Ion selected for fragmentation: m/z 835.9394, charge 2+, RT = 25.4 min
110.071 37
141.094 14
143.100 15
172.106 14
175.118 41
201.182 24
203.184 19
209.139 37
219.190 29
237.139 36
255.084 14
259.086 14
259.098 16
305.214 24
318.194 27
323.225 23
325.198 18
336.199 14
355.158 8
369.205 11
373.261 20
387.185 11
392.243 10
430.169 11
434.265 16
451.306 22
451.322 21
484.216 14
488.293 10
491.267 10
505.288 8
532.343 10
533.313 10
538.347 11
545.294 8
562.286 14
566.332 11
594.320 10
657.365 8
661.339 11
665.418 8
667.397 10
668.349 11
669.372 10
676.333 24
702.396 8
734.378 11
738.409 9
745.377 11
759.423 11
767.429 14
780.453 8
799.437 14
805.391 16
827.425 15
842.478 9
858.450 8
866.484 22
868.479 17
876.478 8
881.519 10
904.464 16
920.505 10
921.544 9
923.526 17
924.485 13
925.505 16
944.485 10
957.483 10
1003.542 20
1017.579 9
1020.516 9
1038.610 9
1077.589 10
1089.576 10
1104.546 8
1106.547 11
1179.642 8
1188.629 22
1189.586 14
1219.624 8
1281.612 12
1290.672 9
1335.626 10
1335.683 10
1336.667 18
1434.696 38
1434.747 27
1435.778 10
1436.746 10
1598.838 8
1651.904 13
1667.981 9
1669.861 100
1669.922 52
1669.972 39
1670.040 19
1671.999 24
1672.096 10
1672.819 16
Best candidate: HVVFGQVVEGMDVVR
Certainty: almost certain
Lower-ranked matches: none
Monoisotopic mass: 1669.8610 Da
Error: +1.9 ppm
Bonds covered: 10 of 14
Taxon: Arachis hypogaea
Order taken from the database: H1-V2, G5-Q6, G10-M11
Explained peaks: 175.118: y1+, 110.071: immonium H, 209.139: a2+, 237.139: b2+, 1434.747: y13+, 318.194: b3-H2O+, 676.333: y6+, 866.484: b8+, 1188.629: y11+, 373.261: y3+, 1003.542: y9+, 805.391: y7+, 904.464: y8+, 827.425: precursor-NH3++, 336.199: b3+, 767.429: b7+, 1281.612: b12-NH3+, 668.349: b6+, 1335.683: y12+, 488.293: y4+

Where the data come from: Sampled organism(s): Arachis hypogaea. The sample: run type: fraction series; material: shell; extract: high-pH reversed-phase peptide fraction; itraq channels: mixed treatment conditions. Digestion was done with trypsin. For these measurements the instrument was TripleTOF 5600.